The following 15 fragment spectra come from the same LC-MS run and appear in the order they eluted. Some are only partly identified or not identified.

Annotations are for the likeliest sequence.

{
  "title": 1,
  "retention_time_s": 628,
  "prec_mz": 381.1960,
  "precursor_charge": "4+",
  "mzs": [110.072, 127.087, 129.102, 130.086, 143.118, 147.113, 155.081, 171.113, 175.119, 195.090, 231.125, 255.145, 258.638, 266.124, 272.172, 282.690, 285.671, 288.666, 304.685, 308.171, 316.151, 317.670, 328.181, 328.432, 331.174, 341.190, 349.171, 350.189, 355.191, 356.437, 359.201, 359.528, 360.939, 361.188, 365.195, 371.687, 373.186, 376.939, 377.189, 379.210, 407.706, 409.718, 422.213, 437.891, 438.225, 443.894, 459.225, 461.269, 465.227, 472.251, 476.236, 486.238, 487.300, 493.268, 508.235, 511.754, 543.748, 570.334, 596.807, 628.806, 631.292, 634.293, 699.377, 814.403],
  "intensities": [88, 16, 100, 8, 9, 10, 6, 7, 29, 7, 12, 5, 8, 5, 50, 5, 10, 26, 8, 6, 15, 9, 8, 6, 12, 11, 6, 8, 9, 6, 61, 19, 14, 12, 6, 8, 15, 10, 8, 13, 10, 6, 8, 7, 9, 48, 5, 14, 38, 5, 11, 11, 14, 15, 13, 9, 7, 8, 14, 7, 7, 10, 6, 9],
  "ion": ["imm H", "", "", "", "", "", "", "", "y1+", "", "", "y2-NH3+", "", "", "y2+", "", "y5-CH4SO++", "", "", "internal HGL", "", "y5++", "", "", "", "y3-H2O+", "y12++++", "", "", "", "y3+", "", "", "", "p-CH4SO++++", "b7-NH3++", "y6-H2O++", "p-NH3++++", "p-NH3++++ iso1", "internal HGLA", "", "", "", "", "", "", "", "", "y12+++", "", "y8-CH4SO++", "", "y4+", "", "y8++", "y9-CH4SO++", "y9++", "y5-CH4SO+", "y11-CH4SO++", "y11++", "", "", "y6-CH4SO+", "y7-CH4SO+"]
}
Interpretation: KHGLAHDEM[+15.9949]KSPR
Reliability: 0.99
Theoretical neutral mass: 1520.7518 Da
Intensity explained: 49%

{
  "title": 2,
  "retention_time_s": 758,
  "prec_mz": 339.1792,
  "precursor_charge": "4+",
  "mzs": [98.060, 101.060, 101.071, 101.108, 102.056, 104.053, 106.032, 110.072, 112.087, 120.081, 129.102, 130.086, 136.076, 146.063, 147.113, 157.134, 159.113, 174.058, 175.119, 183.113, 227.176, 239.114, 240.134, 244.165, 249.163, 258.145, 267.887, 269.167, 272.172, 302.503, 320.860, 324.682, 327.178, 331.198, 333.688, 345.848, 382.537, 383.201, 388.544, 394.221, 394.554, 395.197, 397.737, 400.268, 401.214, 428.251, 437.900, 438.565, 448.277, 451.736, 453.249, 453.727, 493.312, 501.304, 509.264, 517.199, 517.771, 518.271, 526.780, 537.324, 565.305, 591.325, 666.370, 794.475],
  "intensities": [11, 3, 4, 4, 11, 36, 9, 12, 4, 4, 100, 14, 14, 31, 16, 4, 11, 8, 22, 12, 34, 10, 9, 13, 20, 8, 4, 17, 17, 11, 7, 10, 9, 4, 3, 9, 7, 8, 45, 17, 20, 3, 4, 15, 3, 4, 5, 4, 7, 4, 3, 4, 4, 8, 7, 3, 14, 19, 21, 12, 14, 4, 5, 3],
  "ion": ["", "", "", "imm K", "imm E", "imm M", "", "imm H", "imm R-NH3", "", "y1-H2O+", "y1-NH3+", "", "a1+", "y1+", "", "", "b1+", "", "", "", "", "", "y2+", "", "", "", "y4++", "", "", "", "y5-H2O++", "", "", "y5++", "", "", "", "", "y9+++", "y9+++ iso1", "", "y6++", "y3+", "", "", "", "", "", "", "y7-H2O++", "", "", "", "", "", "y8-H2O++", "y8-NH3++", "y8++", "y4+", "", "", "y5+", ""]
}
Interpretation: [+42.0106]-MKEEKEHRPK
Reliability: 0.99
Theoretical neutral mass: 1352.6871 Da
Intensity explained: 52%

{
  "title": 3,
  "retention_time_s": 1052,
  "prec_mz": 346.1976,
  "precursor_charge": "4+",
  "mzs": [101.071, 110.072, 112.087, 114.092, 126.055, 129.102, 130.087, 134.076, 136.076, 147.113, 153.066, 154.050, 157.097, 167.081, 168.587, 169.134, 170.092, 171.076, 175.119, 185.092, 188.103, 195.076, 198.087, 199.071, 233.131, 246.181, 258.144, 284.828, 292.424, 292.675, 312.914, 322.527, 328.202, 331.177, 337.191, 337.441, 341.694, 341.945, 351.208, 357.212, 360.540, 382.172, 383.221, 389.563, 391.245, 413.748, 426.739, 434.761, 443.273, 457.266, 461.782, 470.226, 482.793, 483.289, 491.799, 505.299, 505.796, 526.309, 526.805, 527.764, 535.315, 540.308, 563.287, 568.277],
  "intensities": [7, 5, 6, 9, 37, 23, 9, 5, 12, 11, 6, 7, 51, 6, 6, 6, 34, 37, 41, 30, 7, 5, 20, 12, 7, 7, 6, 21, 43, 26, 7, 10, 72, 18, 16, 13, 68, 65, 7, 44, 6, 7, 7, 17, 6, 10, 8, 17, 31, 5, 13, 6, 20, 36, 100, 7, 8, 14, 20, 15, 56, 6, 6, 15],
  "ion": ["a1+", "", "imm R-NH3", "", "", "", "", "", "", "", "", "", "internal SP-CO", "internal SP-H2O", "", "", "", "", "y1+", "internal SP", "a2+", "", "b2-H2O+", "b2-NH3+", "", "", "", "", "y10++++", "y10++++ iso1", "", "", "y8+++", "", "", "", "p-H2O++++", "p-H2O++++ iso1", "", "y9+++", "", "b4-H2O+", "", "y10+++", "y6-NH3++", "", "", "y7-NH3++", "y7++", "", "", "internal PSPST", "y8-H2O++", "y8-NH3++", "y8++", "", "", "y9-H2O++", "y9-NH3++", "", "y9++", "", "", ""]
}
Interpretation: QSPSPSTRPIRR
Reliability: 0.90
Theoretical neutral mass: 1380.7586 Da
Intensity explained: 66%

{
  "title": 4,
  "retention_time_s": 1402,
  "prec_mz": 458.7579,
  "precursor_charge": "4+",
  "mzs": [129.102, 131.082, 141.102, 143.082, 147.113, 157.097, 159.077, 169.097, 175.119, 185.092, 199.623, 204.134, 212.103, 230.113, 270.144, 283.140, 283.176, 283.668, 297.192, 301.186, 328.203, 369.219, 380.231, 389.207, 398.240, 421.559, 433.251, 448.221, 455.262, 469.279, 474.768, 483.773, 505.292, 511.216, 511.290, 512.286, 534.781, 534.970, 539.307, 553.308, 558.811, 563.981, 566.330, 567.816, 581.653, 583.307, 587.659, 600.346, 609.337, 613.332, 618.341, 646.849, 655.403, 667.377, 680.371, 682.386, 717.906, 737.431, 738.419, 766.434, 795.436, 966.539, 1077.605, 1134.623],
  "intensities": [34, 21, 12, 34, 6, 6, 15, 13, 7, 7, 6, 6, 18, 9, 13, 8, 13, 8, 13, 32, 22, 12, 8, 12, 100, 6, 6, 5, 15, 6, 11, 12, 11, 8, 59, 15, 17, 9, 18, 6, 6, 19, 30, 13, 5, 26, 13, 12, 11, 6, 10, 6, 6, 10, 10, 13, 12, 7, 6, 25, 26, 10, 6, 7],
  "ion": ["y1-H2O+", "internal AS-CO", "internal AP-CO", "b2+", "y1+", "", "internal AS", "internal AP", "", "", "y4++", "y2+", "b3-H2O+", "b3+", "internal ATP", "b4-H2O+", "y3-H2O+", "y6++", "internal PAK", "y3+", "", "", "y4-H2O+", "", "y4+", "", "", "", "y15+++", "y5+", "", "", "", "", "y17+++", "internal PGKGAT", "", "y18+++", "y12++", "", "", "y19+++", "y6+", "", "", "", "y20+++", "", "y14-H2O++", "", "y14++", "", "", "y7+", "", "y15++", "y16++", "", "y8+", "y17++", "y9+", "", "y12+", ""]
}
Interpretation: AASAPAKGTPGKGATPAPPGK
Reliability: 0.95
Theoretical neutral mass: 1830.9952 Da
Intensity explained: 72%

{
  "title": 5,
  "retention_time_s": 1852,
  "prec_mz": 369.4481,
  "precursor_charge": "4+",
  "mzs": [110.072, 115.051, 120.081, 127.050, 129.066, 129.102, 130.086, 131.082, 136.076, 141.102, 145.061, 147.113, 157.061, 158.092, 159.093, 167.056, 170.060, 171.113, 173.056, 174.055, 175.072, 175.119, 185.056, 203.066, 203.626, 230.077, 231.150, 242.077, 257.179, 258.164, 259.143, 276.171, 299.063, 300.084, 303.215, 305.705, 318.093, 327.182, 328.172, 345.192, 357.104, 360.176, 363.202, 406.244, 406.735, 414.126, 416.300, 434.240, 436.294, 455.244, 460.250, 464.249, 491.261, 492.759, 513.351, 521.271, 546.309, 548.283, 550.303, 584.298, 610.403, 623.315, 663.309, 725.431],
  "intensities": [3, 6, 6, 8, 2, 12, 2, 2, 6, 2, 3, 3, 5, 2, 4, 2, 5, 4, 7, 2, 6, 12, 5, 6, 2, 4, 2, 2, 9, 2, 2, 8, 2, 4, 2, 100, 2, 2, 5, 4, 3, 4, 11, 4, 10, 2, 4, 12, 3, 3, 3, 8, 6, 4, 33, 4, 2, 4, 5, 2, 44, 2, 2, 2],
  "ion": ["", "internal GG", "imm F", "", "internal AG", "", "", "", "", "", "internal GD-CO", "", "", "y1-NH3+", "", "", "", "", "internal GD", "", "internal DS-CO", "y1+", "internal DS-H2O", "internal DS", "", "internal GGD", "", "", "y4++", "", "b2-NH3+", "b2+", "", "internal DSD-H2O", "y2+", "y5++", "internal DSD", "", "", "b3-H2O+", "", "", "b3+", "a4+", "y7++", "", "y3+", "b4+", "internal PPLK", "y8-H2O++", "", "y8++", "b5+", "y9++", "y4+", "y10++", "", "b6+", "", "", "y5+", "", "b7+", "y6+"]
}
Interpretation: KFSAGGDSDPPLKR
Reliability: 0.99
Theoretical neutral mass: 1473.7576 Da
Intensity explained: 77%

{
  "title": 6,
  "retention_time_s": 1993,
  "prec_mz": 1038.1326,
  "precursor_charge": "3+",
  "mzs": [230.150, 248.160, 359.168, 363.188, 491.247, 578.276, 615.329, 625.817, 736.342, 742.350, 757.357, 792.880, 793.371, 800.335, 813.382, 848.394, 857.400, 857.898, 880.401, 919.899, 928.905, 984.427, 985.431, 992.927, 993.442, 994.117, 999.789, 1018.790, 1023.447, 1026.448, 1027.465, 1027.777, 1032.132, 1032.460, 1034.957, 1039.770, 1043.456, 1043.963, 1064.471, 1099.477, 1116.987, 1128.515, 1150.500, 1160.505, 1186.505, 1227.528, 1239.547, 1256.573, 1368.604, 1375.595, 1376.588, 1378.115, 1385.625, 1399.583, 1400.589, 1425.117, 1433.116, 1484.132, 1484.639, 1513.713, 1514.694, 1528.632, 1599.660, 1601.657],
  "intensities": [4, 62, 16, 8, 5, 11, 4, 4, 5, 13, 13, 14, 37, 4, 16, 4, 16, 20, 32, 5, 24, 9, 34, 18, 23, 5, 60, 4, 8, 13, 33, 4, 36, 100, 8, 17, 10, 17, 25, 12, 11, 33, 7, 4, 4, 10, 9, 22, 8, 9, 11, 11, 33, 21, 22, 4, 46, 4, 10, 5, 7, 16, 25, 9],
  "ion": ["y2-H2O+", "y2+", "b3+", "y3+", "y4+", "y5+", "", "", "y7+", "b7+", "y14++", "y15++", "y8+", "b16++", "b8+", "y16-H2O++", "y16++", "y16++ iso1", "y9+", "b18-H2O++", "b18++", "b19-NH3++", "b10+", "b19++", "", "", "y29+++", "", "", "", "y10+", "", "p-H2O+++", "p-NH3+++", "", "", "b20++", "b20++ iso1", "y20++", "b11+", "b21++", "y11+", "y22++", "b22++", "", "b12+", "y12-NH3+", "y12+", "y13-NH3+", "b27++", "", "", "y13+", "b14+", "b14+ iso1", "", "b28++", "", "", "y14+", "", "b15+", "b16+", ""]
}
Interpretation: DSRPSQAAGDNQGDEAKEQTFSGGTSQDTK
Reliability: 0.99
Theoretical neutral mass: 3111.3613 Da
Intensity explained: 86%

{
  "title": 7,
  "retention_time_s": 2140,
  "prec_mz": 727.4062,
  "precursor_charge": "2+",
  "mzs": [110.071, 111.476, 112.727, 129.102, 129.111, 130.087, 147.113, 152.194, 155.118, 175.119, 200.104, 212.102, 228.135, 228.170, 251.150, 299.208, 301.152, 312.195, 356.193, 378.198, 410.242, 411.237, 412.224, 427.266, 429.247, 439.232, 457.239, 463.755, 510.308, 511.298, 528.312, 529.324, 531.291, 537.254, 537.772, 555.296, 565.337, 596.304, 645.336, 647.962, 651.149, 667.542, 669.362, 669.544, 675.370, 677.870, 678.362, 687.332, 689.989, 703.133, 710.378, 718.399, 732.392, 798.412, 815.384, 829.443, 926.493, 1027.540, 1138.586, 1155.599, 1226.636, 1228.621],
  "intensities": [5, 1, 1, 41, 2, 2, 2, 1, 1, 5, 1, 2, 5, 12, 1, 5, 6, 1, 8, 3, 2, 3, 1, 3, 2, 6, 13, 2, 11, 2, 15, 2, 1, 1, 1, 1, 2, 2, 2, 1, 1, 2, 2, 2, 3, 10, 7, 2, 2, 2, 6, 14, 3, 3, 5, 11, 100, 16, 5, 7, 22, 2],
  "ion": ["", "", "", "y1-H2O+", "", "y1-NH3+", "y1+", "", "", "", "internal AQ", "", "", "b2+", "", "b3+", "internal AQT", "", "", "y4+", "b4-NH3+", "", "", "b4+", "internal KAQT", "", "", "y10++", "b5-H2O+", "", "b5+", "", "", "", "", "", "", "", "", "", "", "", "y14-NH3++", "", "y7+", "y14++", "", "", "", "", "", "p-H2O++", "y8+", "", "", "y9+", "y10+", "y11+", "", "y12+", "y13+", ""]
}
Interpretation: VKAQTPPGPSLSGSK
Reliability: 0.99
Theoretical neutral mass: 1452.7936 Da
Intensity explained: 73%

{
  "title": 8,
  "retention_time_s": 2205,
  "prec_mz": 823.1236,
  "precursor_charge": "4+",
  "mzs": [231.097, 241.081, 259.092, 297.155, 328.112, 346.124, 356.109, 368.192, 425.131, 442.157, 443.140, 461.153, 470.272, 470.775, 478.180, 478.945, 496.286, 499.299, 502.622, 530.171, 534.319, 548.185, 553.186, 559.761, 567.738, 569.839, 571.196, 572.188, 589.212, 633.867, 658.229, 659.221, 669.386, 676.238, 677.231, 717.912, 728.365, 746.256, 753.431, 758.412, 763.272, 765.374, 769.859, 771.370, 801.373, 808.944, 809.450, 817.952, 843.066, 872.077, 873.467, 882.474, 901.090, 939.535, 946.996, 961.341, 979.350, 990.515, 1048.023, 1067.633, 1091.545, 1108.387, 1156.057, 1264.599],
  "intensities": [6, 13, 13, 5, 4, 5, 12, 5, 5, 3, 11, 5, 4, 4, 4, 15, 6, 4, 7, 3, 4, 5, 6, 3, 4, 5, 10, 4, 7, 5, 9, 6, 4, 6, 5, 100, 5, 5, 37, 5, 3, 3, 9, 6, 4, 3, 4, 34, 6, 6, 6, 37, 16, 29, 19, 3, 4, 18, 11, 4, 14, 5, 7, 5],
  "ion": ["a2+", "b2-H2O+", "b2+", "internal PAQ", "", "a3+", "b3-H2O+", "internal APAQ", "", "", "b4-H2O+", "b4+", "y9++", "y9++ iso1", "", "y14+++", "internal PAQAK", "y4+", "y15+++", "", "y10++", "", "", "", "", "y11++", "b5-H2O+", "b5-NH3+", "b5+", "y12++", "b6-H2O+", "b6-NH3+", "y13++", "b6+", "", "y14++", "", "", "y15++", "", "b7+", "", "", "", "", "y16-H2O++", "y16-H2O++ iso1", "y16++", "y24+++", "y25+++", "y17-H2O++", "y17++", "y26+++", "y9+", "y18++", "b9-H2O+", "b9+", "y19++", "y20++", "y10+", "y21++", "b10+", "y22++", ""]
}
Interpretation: EEDSQSSSEESDSEEEAPAQAKPSGKAPQVR
Reliability: 0.99
Theoretical neutral mass: 3288.4502 Da
Intensity explained: 87%

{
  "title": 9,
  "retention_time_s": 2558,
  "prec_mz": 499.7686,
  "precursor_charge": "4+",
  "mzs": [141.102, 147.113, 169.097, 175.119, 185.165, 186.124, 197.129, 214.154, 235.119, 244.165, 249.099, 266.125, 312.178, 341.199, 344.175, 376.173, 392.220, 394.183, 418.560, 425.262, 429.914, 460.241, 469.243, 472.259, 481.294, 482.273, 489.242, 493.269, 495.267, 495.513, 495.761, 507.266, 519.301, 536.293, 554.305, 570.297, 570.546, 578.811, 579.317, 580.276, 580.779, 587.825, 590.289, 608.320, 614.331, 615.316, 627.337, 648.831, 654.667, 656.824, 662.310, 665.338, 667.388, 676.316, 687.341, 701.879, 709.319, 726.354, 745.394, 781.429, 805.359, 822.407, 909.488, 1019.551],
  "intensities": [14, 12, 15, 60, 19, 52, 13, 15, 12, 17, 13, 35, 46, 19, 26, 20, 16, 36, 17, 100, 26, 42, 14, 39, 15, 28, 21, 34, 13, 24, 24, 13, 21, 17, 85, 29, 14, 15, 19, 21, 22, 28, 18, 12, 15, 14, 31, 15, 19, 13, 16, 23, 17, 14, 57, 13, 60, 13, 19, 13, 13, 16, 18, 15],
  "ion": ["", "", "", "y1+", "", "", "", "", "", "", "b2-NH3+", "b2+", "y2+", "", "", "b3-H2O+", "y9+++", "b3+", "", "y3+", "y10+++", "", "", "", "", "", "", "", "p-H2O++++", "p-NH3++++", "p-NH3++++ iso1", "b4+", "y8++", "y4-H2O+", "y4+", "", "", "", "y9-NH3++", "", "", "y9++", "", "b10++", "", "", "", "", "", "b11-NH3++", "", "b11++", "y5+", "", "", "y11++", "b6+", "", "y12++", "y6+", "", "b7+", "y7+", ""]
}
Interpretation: HQQLSDLHKQNLEIHR
Reliability: 0.99
Theoretical neutral mass: 1995.0399 Da
Intensity explained: 51%

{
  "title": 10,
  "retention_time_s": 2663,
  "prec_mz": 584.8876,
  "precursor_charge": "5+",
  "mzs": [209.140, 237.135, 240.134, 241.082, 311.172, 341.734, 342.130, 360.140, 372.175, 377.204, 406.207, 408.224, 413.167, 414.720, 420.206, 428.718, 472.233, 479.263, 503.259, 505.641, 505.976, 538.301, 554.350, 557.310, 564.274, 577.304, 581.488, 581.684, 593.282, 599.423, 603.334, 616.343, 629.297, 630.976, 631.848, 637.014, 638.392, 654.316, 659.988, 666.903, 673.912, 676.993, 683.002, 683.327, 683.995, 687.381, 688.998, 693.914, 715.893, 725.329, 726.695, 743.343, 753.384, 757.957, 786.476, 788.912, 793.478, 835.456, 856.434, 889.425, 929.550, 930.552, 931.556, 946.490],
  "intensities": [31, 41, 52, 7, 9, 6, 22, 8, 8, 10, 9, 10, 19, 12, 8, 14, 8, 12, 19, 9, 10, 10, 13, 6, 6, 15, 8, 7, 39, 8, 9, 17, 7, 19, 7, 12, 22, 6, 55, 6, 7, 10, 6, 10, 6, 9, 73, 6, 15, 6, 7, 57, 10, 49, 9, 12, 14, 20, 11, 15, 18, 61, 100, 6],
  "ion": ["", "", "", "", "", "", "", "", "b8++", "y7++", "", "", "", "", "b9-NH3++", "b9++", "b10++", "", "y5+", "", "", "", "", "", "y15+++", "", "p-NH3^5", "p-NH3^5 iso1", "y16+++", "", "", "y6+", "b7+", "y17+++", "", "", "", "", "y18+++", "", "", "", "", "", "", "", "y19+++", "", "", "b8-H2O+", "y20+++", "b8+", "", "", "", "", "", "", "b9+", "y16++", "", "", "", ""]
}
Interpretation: GGSRPSSNLSSLSNASERDQHHLGSPSR
Reliability: 0.90
Theoretical neutral mass: 2919.3932 Da
Intensity explained: 35%

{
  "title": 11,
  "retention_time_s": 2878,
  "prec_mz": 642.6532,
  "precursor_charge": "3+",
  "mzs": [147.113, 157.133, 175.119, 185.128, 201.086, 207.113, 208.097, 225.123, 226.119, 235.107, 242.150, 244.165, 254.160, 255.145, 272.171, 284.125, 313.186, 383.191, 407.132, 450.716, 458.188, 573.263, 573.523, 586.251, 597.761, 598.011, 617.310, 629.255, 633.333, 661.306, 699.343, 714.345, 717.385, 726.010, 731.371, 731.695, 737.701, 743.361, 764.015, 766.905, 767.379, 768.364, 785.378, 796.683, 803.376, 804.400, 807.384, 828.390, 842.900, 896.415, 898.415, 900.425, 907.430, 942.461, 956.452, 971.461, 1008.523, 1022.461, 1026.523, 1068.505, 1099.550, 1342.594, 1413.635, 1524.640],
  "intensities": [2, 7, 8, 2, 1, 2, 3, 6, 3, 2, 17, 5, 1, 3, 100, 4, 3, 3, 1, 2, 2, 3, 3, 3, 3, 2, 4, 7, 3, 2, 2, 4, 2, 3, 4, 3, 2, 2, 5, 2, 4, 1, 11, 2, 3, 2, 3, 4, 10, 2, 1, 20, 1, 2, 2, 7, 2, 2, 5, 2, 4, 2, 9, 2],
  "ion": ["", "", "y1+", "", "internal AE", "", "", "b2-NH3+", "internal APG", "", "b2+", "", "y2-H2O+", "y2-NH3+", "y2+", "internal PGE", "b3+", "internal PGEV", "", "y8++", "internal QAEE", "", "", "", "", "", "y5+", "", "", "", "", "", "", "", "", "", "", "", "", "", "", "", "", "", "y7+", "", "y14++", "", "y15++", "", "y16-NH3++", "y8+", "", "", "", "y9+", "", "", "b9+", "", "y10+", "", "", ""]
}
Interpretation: LQAEEQQKAPGEVMDPR
Reliability: 0.99
Theoretical neutral mass: 1924.9313 Da
Intensity explained: 62%

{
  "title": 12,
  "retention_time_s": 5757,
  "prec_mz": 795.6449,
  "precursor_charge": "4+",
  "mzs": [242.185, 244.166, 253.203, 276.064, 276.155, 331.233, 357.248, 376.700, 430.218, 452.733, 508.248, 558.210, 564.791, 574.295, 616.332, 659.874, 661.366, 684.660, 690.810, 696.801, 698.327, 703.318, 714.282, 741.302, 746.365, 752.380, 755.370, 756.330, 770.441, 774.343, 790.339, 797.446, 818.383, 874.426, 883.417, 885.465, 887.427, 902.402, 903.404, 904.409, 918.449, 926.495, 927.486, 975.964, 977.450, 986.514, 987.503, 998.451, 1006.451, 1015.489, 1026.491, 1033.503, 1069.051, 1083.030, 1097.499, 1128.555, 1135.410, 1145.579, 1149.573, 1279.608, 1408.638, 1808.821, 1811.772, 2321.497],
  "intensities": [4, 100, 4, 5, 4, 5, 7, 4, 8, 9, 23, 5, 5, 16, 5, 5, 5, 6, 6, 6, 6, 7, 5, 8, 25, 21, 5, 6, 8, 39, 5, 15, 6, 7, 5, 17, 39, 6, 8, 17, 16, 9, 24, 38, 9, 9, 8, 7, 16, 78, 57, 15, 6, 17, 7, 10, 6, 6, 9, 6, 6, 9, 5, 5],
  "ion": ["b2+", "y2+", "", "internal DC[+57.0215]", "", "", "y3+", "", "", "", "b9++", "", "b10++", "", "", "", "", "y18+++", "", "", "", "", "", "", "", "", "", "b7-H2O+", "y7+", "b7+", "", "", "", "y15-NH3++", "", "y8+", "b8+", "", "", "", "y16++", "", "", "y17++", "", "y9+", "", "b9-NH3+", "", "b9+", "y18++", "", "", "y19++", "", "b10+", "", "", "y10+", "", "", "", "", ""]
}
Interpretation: LKAADC[+57.0215]DLQITN[+0.9840]AQTKEEYTDDNALIPK
Reliability: 0.80
Other candidates: LKAADC[+57.0215]DLQITNAQ[+0.9840]TKEEYTDDNALIPK (confidence 0.05)
Positional isomers that this scan does not fully resolve.

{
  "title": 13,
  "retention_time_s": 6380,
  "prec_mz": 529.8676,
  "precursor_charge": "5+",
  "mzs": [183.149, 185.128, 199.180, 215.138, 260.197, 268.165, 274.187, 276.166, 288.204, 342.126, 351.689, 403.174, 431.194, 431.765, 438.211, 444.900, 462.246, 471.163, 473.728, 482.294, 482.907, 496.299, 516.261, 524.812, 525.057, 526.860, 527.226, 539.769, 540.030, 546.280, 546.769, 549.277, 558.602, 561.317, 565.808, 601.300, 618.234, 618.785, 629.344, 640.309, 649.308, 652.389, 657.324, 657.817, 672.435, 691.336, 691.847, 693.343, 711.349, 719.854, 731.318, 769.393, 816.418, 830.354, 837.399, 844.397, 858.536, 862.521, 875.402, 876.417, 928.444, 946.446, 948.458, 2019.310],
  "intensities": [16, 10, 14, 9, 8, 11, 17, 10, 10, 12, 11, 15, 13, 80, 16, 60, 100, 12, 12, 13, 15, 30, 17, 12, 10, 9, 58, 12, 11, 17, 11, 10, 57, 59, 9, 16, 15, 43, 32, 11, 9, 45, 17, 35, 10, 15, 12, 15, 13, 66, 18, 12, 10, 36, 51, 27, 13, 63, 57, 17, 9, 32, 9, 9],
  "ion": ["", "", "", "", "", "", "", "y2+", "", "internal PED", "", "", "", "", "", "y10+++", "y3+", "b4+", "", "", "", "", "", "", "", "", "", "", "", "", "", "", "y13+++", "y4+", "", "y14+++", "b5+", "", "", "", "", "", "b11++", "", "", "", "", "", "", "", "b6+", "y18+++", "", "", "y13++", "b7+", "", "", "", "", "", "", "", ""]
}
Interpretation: HSDMFLLKPEDGREDKWVWTR
Reliability: 0.99
Theoretical neutral mass: 2644.2856 Da
Intensity explained: 31%

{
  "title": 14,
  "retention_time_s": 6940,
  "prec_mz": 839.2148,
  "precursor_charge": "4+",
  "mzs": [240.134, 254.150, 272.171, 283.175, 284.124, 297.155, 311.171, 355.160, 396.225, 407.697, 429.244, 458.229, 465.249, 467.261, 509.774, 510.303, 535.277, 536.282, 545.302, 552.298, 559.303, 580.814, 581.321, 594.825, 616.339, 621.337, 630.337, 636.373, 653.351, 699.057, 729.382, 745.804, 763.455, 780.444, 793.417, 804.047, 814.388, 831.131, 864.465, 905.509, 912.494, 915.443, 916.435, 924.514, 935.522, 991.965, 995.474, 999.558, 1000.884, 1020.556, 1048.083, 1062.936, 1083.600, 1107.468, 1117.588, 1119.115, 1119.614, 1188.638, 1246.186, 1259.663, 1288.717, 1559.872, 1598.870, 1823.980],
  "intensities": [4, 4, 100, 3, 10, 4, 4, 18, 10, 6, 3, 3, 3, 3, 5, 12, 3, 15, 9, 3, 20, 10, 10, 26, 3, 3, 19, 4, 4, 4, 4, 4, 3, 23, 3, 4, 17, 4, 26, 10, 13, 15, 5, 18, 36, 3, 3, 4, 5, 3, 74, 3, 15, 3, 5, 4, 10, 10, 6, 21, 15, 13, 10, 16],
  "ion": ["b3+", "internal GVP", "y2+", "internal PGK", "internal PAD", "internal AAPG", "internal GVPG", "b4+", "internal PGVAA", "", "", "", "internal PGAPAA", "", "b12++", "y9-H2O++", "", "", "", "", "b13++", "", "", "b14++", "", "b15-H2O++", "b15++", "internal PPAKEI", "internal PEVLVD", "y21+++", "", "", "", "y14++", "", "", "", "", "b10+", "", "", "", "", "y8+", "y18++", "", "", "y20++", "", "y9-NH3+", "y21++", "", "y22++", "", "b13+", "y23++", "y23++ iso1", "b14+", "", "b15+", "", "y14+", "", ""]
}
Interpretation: APADPGKAGVPGVAAPGAPAAAPPAKEIPEVLVDPR
Reliability: 0.90
Theoretical neutral mass: 3352.8143 Da
Intensity explained: 71%

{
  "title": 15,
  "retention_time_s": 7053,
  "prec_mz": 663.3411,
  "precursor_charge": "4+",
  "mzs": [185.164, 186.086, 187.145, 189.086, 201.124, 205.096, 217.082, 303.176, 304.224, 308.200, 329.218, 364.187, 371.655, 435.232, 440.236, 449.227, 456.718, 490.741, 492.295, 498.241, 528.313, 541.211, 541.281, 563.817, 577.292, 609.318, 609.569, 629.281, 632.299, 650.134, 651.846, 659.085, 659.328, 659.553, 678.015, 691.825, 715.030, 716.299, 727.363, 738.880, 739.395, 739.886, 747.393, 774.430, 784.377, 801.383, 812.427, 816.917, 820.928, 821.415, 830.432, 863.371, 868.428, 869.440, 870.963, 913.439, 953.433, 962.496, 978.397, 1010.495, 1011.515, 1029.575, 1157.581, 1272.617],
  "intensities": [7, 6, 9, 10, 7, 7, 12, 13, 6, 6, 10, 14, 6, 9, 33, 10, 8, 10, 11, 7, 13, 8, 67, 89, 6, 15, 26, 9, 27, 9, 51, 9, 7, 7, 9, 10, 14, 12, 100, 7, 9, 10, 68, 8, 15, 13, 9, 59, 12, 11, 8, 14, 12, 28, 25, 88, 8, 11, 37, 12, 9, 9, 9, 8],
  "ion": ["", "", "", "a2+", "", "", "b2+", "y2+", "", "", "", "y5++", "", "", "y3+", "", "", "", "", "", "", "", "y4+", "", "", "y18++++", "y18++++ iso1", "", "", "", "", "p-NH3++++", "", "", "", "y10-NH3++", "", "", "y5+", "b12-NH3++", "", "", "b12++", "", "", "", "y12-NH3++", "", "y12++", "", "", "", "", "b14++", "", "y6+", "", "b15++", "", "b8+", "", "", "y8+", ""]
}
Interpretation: TDFKQYQVLKQNPFWWTHQR
Reliability: 0.90
Theoretical neutral mass: 2649.3241 Da
Intensity explained: 47%

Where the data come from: The sample was sourced from Homo sapiens. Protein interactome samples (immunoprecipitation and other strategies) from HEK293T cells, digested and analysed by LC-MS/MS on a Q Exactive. Conditions of this sample: strain: HEK293T; material: cells. Digestion of the proteins employed trypsin. Fragmented using HCD.